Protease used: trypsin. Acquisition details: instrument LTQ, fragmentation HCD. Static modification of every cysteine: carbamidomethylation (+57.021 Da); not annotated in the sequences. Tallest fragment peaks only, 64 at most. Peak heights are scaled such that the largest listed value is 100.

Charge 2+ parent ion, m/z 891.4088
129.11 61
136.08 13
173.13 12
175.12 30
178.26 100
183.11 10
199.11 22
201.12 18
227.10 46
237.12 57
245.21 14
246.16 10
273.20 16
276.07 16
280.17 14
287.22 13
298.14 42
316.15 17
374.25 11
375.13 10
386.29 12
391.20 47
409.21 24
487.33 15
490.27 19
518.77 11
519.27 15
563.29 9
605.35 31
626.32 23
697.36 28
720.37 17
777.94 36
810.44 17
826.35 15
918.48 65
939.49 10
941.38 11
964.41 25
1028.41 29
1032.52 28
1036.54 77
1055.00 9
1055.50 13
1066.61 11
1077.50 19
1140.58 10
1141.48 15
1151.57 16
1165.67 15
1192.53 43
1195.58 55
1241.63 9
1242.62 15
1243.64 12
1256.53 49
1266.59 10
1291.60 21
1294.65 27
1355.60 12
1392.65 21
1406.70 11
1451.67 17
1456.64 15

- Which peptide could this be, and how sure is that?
  EPVTVDLSDNEFGM[Oxidation]GR
Estimated confidence: secure, 99%
Close rivals: nothing close

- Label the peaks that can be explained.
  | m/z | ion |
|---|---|
| 175.12 | y1 |
| 199.11 | a2 |
| 227.10 | b2 |
| 409.21 | b4-H2O |
| 826.35 | y7 |
| 941.38 | y8 |
| 964.41 | y9-CH4SO |
| 1028.41 | y9 |
| 1077.50 | y10-CH4SO |
| 1192.53 | y11-CH4SO |
| 1256.53 | y11 |
| 1291.60 | y12-CH4SO |
| 1355.60 | y12 |
| 1392.65 | y13-CH4SO |
| 1456.64 | y13 |

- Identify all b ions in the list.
  b2.

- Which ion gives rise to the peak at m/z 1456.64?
  Identity of m/z 1456.64: y13 - the last 13 residues (TVDLSDNEFGMGR), charge 1+.

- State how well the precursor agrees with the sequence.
  A theoretical m/z of 891.4042 puts the error at +5.2 ppm.